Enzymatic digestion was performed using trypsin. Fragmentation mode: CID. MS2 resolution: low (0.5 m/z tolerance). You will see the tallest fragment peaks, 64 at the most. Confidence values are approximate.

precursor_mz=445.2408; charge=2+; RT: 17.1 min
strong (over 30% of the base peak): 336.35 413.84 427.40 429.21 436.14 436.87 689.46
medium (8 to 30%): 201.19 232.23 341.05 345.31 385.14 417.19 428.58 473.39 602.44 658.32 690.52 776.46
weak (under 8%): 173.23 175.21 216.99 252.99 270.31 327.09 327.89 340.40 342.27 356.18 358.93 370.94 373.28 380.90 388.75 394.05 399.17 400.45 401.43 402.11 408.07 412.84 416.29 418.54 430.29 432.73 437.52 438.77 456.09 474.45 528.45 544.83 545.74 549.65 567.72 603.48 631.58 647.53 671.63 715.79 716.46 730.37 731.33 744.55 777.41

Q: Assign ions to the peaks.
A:
- 175.21: y1 +R
- 232.23: y2 +G
- 345.31: y3 +I
- 473.39: y4 +Q
- 602.44: y5 +E
- 689.46: y6 +S
- 776.46: y7 +S
- 201.19: b2 +LS
- 417.19: b4 +SE
- 658.32: b6 +QI
- 270.31: b3-H2O
- 399.17: b4-H2O
- 173.23: a2
- 436.14: precursor-H2O++
- 474.45: y4 M+1
- 603.48: y5 M+1
- 690.52: y6 M+1

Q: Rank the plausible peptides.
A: LSSEQIGR
Confidence: very high

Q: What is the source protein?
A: GMP synthase (glutamine-hydrolyzing) (CGI_10025128, K1R7T0), residues 813 to 820 (shared; other genes: 2).

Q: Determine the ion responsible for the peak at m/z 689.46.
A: The peak at m/z 689.46 comes from y6, that is, the last 6 residues (SEQIGR), charge 1+.